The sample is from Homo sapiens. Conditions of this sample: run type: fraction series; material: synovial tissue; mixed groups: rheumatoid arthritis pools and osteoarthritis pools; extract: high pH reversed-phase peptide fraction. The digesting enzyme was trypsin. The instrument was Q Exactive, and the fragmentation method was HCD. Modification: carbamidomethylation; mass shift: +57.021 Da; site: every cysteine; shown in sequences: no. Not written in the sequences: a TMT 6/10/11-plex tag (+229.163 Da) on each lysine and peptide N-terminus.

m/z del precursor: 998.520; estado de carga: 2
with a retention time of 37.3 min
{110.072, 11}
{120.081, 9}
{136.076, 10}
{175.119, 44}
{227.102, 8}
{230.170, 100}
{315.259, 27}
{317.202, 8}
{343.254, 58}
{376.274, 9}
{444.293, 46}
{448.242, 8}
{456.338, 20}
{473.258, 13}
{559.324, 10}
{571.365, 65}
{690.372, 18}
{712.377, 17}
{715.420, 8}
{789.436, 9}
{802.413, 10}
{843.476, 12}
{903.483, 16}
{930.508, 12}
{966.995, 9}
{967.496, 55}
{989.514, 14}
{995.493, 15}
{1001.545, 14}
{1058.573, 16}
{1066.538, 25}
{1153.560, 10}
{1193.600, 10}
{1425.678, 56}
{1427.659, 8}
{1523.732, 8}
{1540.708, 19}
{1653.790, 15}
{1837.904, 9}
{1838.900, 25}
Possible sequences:
1. LIDGSQSAGPEFQYVR - 99%
Mods: only the fixed ones
Chemical formula: C86[13C]4H139N22[15N]O28
Matched intensity: 67%
Protein: Collagen alpha-3(VI) chain (COL6A3, P12111)
Organism: Homo sapiens
Order not fixed by the main ion series: G4-S5, P10-E11, F12-V15
Peak identities: immonium F (120.081); immonium Y (136.076); y1 (175.119); int(PE) (227.102); cleaved tag (230.170); a1 (315.259); b1 (343.254); b2 (456.338); b3 (571.365); y5 (712.377); b5 (715.420); b6 (843.476); b7 (930.508); precursor-H2O++ (989.514); y8 (995.493); b8 (1001.545); b9 (1058.573); y9 (1066.538); y10 (1153.560); y13 (1425.678); y14 (1540.708); y15 (1653.790)